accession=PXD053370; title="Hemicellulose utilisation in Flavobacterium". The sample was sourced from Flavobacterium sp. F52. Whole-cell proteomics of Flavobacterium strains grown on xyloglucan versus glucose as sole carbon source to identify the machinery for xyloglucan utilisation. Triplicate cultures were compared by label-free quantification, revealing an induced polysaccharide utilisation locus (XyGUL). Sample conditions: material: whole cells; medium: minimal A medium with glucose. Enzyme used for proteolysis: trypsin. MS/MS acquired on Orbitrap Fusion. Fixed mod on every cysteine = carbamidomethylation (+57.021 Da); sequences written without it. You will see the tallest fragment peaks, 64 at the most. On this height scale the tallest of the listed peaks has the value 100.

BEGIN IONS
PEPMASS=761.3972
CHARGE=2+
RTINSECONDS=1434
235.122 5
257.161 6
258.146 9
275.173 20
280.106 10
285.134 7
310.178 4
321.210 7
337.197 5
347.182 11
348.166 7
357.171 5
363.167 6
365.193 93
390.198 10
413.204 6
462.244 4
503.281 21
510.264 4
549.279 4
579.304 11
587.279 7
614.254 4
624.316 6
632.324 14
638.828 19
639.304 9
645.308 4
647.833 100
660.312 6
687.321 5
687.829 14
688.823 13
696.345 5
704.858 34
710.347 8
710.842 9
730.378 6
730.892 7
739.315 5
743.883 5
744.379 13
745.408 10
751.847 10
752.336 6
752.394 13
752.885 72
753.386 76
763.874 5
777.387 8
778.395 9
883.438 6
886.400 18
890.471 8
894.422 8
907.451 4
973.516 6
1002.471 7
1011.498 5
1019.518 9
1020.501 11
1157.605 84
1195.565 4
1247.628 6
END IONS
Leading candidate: INHPSEVLELDQK
Estimated probability: 99%
Could also be: nothing close
Modifications: none
Theoretical neutral mass: 1520.7835 Da
Precursor mass error: -2.4 ppm
Backbone bonds with an ion: 10 of 12
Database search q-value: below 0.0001
Residues whose order the peaks leave open: E6-V7, Q12-K13
Interpreted peaks: 257.16 y2-18 | 258.15 y2-17 | 275.17 y2 | 337.20 a3 | 347.18 b3-18 | 348.17 b3-17 | 365.19 b3 | 390.20 y3 | 413.20 internal-PSEV | 462.24 b4 | 503.28 y4 | 510.26 b9^2 | 549.28 b5 | 579.30 y10^2 | 624.32 b11^2 | 632.32 y5 | 638.83 y11-18^2 | 647.83 y11^2 | 660.31 b6-18 | 696.35 y12-17^2 | 704.86 y12^2 | 745.41 y6 | 752.39 precursor-18^2 | 752.89 precursor-17^2 | 753.39 precursor-17^2 M+1 | 777.39 b7 | 890.47 b8 | 973.52 y8 | 1019.52 b9 | 1157.61 y10 | 1247.63 b11